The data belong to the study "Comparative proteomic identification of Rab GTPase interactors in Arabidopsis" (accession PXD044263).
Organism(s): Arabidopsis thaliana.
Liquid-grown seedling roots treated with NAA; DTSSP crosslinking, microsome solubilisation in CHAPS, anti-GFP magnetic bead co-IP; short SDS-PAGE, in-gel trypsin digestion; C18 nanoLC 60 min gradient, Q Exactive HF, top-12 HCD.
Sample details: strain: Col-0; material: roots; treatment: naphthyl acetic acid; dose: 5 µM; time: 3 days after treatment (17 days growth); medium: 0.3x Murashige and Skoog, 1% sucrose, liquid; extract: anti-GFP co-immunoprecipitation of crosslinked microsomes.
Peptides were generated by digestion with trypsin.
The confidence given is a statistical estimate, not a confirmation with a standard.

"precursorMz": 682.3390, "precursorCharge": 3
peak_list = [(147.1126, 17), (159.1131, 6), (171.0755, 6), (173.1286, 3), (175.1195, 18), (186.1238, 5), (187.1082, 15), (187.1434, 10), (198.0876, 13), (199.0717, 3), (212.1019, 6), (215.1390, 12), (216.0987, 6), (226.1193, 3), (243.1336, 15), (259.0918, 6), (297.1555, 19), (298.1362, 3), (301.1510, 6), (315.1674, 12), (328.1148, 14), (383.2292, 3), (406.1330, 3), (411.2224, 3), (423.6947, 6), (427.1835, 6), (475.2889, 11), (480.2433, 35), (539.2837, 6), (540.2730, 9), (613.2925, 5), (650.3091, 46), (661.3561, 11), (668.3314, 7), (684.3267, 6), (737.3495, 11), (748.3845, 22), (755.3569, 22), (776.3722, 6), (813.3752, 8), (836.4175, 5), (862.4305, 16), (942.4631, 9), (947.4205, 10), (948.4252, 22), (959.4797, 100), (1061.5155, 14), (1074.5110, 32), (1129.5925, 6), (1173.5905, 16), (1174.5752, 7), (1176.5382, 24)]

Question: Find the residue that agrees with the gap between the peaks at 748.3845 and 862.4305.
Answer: The gap is 114.0460, which matches asparagine (N), residue mass 114.0429.

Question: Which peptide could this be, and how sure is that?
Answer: QSVIEESVVDPNSGEKAEK (99%)

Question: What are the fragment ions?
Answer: 147.1126 is y1 | 159.1131 is internal SV-CO | 187.1082 is internal SV | 198.0876 is b2-H2O | 199.0717 is b2-NH3 | 212.1019 is internal PN | 215.1390 is internal IE-CO | 216.0987 is b2 | 243.1336 is internal IE | 259.0918 is internal EE | 297.1555 is b3-H2O | 298.1362 is b3-NH3 | 315.1674 is b3 | 411.2224 is b4-NH3 | 475.2889 is y4 | 480.2433 is y9^2+ | 539.2837 is b5-H2O | 540.2730 is b5-NH3 | 613.2925 is internal PNSGEK | 661.3561 is y6 | 668.3314 is b6-H2O | 748.3845 is y7 | 755.3569 is b7-H2O | 862.4305 is y8 | 942.4631 is y9-NH3 | 959.4797 is y9 | 1074.5110 is y10 | 1173.5905 is y11